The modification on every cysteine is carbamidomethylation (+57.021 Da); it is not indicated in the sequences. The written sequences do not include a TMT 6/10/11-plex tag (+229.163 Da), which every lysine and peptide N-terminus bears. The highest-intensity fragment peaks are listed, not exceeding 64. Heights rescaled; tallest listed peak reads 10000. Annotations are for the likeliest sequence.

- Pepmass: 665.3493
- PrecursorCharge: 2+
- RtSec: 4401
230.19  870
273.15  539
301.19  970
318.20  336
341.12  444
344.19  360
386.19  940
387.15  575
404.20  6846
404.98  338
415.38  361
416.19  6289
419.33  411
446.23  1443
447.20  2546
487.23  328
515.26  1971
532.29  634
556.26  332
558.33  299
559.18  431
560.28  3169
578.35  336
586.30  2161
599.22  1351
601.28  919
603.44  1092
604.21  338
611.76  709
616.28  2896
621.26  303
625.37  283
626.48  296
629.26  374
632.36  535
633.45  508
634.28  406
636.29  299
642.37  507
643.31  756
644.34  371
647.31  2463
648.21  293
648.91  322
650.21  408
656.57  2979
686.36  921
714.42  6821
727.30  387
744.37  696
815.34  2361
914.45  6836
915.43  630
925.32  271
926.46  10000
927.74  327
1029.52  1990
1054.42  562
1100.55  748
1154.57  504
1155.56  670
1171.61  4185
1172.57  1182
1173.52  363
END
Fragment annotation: 404.20 y3 +QTR; 616.28 y5 +PD; 744.37 y6 +Q; 815.34 y7 +A; 914.45 y8 +V; 1029.52 y9 +D; 301.19 b1 +A; 416.19 b2 +D; 515.26 b3 +V; 586.30 b4 +A; 714.42 b5 +Q; 926.46 b7 +PD; 1054.42 b8 +Q; 1155.56 b9 +T; 386.19 y3-H2O; 599.22 y5-NH3; 727.30 y6-NH3; 273.15 a1; 487.23 a3; 558.33 a4; 686.36 a5; 656.57 p-H2O^2; 915.43 y8 M+1
Call: ADVAQPDQTR [high, 99%]
Mods: only the fixed ones | Formula: C52[13C]4H93N16[15N]O20 | Calculated monoisotopic mass: 1328.6887 Da | Precursor error: -3.5 ppm | Matched intensity: 65% | Bond coverage: 8 of 9 | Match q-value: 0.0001 | Protein match: rRNA 2'-O-methyltransferase fibrillarin (Fbl, P22509) | Precursor neutral mass: 1328.684 Da | Peptide ends: one end was not made by the enzyme

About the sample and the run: The sample was taken from Rattus norvegicus. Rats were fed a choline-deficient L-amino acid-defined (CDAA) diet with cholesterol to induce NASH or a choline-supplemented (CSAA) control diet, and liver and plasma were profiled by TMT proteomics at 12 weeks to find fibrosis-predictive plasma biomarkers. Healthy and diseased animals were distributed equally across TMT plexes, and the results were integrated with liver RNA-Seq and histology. Recorded for this sample: strain: Han Wistar (RjHan:WI); time: 12 weeks on diet; diet: CDAA and CSAA animals mixed in one TMT plex. Proteins were proteolysed with trypsin. MS2 spectra: CID, acquired on Orbitrap Fusion Lumos. Fragment m/z values are accurate only to about 0.5.